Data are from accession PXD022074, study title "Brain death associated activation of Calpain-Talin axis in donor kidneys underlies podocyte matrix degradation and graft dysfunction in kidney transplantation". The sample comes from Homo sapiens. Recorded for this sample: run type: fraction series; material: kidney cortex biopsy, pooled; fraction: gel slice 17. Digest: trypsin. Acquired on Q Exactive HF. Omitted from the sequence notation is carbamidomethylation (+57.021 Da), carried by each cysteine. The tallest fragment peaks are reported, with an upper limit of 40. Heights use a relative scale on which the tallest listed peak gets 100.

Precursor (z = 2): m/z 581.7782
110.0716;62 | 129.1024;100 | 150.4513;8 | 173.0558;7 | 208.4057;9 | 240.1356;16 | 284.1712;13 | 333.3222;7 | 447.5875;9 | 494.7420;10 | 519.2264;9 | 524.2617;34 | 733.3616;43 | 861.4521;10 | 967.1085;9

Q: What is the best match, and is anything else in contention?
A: DGEKGQYTHK - very high, 99%

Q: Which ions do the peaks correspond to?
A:
* 284.17 = y2
* 733.36 = y6
* 861.45 = y7
* 524.26 = y9++
* 173.06 = b2
* 129.10 = y1-H2O
* 110.07 = immonium H

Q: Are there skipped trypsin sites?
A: 1 missed, following K4.

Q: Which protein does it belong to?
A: Phosphatidylinositol transfer protein beta isoform (PITPNB, P48739), residues 51 to 60; the same sequence is also encoded elsewhere (other genes: 1).

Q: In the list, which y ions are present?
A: y2, y6, y7 and y9.